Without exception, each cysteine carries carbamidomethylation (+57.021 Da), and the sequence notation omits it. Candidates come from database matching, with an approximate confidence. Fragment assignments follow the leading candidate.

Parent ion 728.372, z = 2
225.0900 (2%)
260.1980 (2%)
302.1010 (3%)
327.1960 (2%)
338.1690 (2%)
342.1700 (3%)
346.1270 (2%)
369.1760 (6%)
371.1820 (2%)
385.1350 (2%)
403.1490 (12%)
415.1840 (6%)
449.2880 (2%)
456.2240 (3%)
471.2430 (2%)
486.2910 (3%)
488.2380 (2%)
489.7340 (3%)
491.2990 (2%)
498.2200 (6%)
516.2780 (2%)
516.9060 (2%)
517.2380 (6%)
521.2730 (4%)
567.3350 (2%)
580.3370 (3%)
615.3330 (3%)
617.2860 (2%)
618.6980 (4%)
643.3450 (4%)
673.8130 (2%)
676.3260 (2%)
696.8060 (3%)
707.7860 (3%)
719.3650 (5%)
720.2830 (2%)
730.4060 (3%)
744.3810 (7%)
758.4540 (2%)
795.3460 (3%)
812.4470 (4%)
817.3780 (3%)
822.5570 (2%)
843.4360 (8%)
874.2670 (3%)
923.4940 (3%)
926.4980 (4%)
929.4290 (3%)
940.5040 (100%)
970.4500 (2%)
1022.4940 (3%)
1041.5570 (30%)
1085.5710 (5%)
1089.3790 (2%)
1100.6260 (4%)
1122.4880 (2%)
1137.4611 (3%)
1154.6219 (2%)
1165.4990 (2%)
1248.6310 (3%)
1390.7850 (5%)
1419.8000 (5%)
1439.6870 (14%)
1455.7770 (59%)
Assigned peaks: 260.1980 [y2] | 486.2910 [y4] | 615.3330 [y5] | 744.3810 [y6] | 843.4360 [y7] | 940.5040 [y8] | 1041.5570 [y9] | 521.2730 [y9++] | 1154.6219 [y10] | 302.1010 [b3] | 415.1840 [b4] | 970.4500 [b9] | 498.2200 [b5-H2O] | 719.3650 [parent-H2O++]
Sequence: EGDITPVEEPEIK - near certain
Modifications: none | Monoisotopic mass: 1454.7141 Da | Share of listed intensity explained: 45% | Backbone bonds with an ion: 8 of 12 | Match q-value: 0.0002 | Observed mass: 1454.729 Da | Residues whose order the peaks leave open: E1-D3, P10-E11, I12-K13

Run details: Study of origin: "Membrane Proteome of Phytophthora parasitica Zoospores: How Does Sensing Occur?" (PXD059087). Species: Phytophthora nicotianae. Sample details: material: zoospore flagella membrane fraction; time: zoospore stage; medium: V8 liquid medium, then 2% water agar for 7 days, zoospores released in water; extract: membrane-enriched (Mem-PER), SDS-PAGE gel band in-gel tryptic digest. Enzymatic digestion was performed using trypsin. Instrument of acquisition: timsTOF Pro.